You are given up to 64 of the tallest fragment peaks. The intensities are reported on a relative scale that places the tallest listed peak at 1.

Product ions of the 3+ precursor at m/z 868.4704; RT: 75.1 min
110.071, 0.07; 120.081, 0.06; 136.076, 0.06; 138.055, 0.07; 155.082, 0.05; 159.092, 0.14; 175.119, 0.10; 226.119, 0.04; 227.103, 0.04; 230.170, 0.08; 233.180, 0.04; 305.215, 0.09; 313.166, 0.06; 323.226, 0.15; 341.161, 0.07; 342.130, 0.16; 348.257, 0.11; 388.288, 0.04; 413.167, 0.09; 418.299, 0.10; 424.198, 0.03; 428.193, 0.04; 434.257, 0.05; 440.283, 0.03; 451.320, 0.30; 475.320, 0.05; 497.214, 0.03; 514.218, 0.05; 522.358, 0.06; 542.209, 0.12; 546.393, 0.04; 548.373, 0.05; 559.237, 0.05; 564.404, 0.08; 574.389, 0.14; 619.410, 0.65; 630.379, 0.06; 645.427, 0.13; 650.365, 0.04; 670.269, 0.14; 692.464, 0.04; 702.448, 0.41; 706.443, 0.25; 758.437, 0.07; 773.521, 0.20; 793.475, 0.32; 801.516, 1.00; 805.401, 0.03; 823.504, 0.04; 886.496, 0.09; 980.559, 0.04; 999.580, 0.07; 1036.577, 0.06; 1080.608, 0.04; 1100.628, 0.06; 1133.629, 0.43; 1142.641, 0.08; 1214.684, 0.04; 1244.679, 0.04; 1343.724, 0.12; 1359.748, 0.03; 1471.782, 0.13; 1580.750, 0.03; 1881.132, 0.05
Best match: (tmtpro)-LGVAGVPEDAEQPGWSSPAK(tmtpro), probability 0.99
PTMs: a TMTpro tag on the N-terminus and a TMTpro tag on K20 | Elemental formula: C104[13C]14H185N25[15N]4O36 | Theoretical neutral mass: 2602.3888 Da | Intensity explained: 70% | Cleavages seen: 14 of 19 | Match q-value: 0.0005 | From protein: Tyrosine-protein kinase (Abl2, F1M0N1) | Protein positions: 879-898 | Taxon: Rattus norvegicus | Precursor neutral mass: 2602.389 Da | Order taken from the database: P7-D9, A10-Q12, G14-W15
Assignments: y1 +K(tmtpro) at 451.320, y2 +A at 522.358, y3 +P at 619.410, y4 +S at 706.443, y5 +S at 793.475, y7 +GW at 1036.577, y8 +P at 1133.629, b1 +(tmtpro)-L at 418.299, b2 +G at 475.320, b3 +V at 574.389, b4 +A at 645.427, b5 +G at 702.448, b6 +V at 801.516, b9 +PED at 1142.641, a3 at 546.393, a6 at 773.521, internal PG at 155.082, internal QP at 226.119, internal PE at 227.103, internal PGW at 341.161, internal PED at 342.130, internal PEDA at 413.167, internal PGWS at 428.193, internal PEDAE at 542.209, internal PEDAEQ at 670.269, W immonium at 159.092, tag ion at 305.215

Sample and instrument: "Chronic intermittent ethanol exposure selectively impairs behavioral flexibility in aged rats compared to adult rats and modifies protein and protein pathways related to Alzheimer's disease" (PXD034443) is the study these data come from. Source species: Rattus norvegicus. Recorded for this sample: material: hippocampus; time: aged (70 weeks old at start); tmt mix: ethanol gavage and water gavage rats; fraction: 1. The peptides come from proteins digested with trypsin. The spectra were recorded on Q Exactive HF.